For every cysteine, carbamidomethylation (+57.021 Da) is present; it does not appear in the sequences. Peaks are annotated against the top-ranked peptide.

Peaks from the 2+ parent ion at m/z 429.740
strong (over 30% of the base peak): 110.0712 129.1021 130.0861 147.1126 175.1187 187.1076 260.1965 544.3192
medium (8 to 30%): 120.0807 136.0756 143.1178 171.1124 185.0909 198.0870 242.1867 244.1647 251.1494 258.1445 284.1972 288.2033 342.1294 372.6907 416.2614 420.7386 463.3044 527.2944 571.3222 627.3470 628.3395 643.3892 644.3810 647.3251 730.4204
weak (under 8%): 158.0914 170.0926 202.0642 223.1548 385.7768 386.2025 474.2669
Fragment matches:
* 175.1187 = y1 +R
* 288.2033 = y2 +L
* 416.2614 = y3 +Q
* 544.3192 = y4 +Q
* 643.3892 = y5 +V
* 730.4204 = y6 +S
* 158.0914 = y1-NH3
* 527.2944 = y4-NH3
* 198.0870 = b2-H2O
* 420.7386 = precursor-H2O(2+)
Candidate: QSVQQLR
Confidence: 90%
Modified residues: none | Molecular formula: C35H63N13O12 | Theoretical neutral mass: 857.4719 Da | Matched intensity: 24% | Bonds covered: 6 of 6 | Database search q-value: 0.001 | Protein match: Tyrosine-protein kinase Fer (Fer, P70451) | Measured neutral mass: 857.465 Da

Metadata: The specimen is from Mus musculus. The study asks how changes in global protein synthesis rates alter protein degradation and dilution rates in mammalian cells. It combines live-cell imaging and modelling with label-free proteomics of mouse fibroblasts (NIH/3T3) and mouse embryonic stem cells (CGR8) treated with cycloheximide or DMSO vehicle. Proteolytic enzyme: trypsin. Recorded with HCD fragmentation (instrument: Orbitrap Exploris 480).